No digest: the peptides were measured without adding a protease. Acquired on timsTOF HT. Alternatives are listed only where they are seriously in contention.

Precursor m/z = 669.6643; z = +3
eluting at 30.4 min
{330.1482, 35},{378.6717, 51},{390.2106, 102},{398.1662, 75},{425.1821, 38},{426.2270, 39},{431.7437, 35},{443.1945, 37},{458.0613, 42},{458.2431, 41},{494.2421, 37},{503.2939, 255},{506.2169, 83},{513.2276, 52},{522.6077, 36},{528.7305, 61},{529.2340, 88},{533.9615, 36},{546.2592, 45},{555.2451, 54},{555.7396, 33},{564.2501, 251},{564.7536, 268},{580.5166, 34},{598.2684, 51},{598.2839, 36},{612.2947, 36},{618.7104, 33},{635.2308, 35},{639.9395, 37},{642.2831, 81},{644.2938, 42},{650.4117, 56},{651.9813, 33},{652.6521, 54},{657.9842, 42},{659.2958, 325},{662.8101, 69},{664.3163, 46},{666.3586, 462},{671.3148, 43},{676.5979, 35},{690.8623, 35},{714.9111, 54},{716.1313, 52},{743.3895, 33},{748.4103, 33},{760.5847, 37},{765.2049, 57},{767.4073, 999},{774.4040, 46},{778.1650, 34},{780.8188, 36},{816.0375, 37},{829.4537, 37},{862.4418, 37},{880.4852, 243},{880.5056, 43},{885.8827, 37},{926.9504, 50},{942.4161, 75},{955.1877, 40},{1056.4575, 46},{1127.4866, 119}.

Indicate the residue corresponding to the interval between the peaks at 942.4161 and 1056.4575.
A difference of 114.0414 is observed; it matches asparagine (N), residue mass 114.0429.

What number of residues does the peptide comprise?
Length: 17 residues.

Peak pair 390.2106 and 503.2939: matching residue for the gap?
gap=113.0833; residue=leucine or isoleucine (L/I); residue mass=113.0841

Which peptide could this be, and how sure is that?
{"HPYNFPEGNALTYIRNT": 0.99}

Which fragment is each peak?
m/z 330.15: b5^2+
m/z 378.67: b6^2+
m/z 390.21: y3
m/z 398.17: int PEGN
m/z 425.18: int YNF
m/z 431.74: y7-18^2+
m/z 443.19: b7^2+
m/z 503.29: y4
m/z 528.73: b9^2+
m/z 555.25: b10-18^2+
m/z 555.74: b10-17^2+
m/z 564.25: b10^2+
m/z 564.75: b10^2+ isotope
m/z 659.30: b5
m/z 662.81: b12-17^2+
m/z 666.36: y5
m/z 671.31: b12^2+
m/z 767.41: y6
m/z 880.49: y7
m/z 926.95: y16-17^2+
m/z 942.42: b8
m/z 1056.46: b9
m/z 1127.49: b10

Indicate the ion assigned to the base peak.
The peak at m/z 767.4073 belongs to y6, i.e. the last 6 residues (TYIRNT), charge 1+.

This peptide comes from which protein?
Polypeptide N-acetylgalactosaminyltransferase 16 (Galnt16, Q9JJ61), residues 351 to 367.

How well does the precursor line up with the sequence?
m/z calculated: 669.6622. Resulting error: +3.2 ppm.

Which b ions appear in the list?
b5, b6, b7, b8, b9, b10 and b12.